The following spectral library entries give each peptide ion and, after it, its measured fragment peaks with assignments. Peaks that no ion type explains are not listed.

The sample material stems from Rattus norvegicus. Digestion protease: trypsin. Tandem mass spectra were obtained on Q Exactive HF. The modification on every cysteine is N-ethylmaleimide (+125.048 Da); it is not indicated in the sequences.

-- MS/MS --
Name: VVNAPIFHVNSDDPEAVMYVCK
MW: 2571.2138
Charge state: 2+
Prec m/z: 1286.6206
mz=199.143 int=0.15 = b2+
mz=298.139 int=0.23 = PEA internal
mz=313.186 int=0.46 = b3+
mz=356.229 int=0.13 = a4+
mz=357.157 int=0.13 = y2-H2O+
mz=375.169 int=1.00 = y2+
mz=384.225 int=0.34 = b4+
mz=474.238 int=0.47 = y3+
mz=637.301 int=0.59 = y4+
mz=768.341 int=0.61 = y5+
mz=817.894 int=0.15 = b15++
mz=844.896 int=0.13 = b16-NH3++
mz=853.411 int=0.43 = b16++
mz=867.415 int=0.17 = y6+
mz=878.489 int=0.44 = b8+
mz=902.938 int=0.15 = b17++
mz=938.452 int=0.15 = y7+
mz=977.559 int=0.34 = b9+
mz=1095.016 int=0.19 = y18++
mz=1164.541 int=0.94 = y9+
mz=1277.603 int=0.25 = precursor-H2O++
mz=1279.567 int=0.17 = y10+
mz=1293.664 int=0.20 = b12+
mz=1408.683 int=0.93 = b13+
mz=1595.671 int=0.29 = y13+
mz=1677.818 int=0.14 = a16+
mz=1705.815 int=0.19 = b16+
mz=1804.902 int=0.20 = b17+
mz=1831.817 int=0.24 = y15+
mz=1935.939 int=0.14 = b18+
mz=1978.865 int=0.14 = y16+
mz=2189.003 int=0.12 = y18+
Estimated probability: 99%

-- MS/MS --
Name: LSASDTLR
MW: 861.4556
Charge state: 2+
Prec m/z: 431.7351
mz=60.045 int=0.04 = immonium S
mz=74.061 int=0.02 = immonium T
mz=86.097 int=1.00 = immonium L/I
mz=88.039 int=0.02 = immonium D
mz=131.081 int=0.05 = SA-CO internal
mz=158.092 int=0.02 = y1-NH3+
mz=159.076 int=0.03 = SA internal
mz=173.128 int=0.24 = a2+
mz=175.119 int=0.11 = y1+
mz=183.112 int=0.10 = b2-H2O+
mz=187.143 int=0.03 = TL-CO internal
mz=197.128 int=0.02 = TL-H2O internal
mz=201.123 int=0.12 = b2+
mz=215.138 int=0.03 = TL internal
mz=254.149 int=0.07 = b3-H2O+
mz=271.176 int=0.01 = y2-NH3+
mz=389.250 int=0.12 = y3+
mz=504.275 int=0.05 = y4+
mz=573.296 int=0.01 = y5-H2O+
mz=591.308 int=0.13 = y5+
mz=644.339 int=0.01 = y6-H2O+
mz=662.346 int=0.22 = y6+
mz=731.369 int=0.02 = y7-H2O+
mz=749.378 int=0.16 = y7+
Estimated probability: 99%

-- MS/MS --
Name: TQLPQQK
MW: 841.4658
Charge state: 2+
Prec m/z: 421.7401
mz=70.066 int=0.13 = immonium P
mz=74.061 int=0.53 = a1+
mz=84.045 int=0.14 = immonium Q-NH3
mz=84.081 int=0.16 = immonium K-NH3
mz=86.097 int=0.22 = immonium L/I
mz=101.071 int=0.13 = immonium Q
mz=129.102 int=0.57 = y1-H2O+
mz=130.086 int=0.07 = y1-NH3+
mz=147.112 int=0.13 = y1+
mz=198.123 int=0.03 = PQ-CO internal
mz=202.118 int=0.08 = a2+
mz=211.143 int=0.03 = LP internal
mz=212.103 int=0.11 = b2-H2O+
mz=213.086 int=0.05 = b2-NH3+
mz=226.118 int=0.17 = PQ internal
mz=230.113 int=1.00 = b2+
mz=250.645 int=0.11 = y4++
mz=257.160 int=0.12 = y2-H2O+
mz=258.144 int=0.15 = y2-NH3+
mz=275.171 int=0.17 = y2+
mz=325.187 int=0.03 = b3-H2O+
mz=343.195 int=0.05 = b3+
mz=354.176 int=0.16 = PQQ internal
mz=385.219 int=0.09 = y3-H2O+
mz=386.203 int=0.09 = y3-NH3+
mz=403.230 int=0.04 = y3+
mz=467.259 int=0.05 = QLPQ internal
mz=483.256 int=0.05 = y4-NH3+
mz=500.282 int=0.72 = y4+
mz=613.365 int=0.24 = y5+
Estimated probability: 99%

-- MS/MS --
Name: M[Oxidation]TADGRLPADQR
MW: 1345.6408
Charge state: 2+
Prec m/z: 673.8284
mz=112.087 int=0.02 = immonium R-NH3
mz=158.092 int=0.02 = y1-NH3+
mz=175.119 int=0.12 = y1+
mz=185.092 int=0.02 = b2-CH4SO+
mz=249.091 int=0.03 = b2+
mz=286.150 int=0.05 = y2-NH3+
mz=288.119 int=0.02 = TAD internal
mz=303.176 int=1.00 = y2+
mz=456.754 int=0.27 = y8++
mz=549.789 int=0.02 = y10++
mz=586.295 int=0.06 = y5+
mz=641.828 int=0.85 = precursor-CH4SO++
mz=664.830 int=0.02 = precursor-H2O++
mz=699.381 int=0.03 = y6+
mz=895.485 int=0.02 = y8-NH3+
mz=980.479 int=0.41 = b10-CH4SO+
mz=1010.500 int=0.02 = y9-NH3+
mz=1026.472 int=0.02 = b10-H2O+
mz=1044.474 int=0.18 = b10+
mz=1081.541 int=0.02 = y10-NH3+
mz=1108.541 int=0.02 = b11-CH4SO+
Estimated probability: 99%